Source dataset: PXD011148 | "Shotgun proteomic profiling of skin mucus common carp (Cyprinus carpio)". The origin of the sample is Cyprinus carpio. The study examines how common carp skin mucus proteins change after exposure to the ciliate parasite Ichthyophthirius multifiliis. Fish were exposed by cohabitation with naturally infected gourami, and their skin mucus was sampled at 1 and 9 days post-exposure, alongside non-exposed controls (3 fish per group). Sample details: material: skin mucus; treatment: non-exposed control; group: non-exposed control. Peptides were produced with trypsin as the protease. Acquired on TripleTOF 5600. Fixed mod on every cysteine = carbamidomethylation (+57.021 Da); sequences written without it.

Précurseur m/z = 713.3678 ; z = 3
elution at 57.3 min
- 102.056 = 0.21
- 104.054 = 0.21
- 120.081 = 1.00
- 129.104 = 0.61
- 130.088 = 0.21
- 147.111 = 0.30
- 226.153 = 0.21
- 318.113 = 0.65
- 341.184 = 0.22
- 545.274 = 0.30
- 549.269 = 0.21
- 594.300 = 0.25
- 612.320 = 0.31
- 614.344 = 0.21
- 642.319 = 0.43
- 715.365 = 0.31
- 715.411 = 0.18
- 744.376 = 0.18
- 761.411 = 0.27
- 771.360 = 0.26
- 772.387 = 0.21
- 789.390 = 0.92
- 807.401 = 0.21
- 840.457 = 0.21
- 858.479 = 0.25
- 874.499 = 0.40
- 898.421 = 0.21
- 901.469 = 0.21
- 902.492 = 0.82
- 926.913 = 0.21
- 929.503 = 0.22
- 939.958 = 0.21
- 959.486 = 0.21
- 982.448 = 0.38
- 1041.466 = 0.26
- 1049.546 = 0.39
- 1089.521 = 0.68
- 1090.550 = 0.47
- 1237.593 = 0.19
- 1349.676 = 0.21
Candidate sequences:
#1 RPPSGFFLFCAEERPSIK (prob. 90%)
PTMs: only the fixed ones; Mass error: +1.7 ppm; Matched intensity: 44%; Cleavages seen: 7 of 17; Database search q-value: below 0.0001; Neutral mass: 2137.082 Da; Order not fixed by the main ion series: R1-F7, E12-S16
Assignments: 120.081 = F immonium, 789.390 = b7, 902.492 = b8, 1089.521 = y9, 1049.546 = b9, 147.111 = y1, 545.274 = y9^2, 858.479 = y7, 929.503 = y8, 772.387 = b7-NH3, 130.088 = y1-NH3, 840.457 = y7-H2O, 939.958 = b16^2, 1349.676 = y11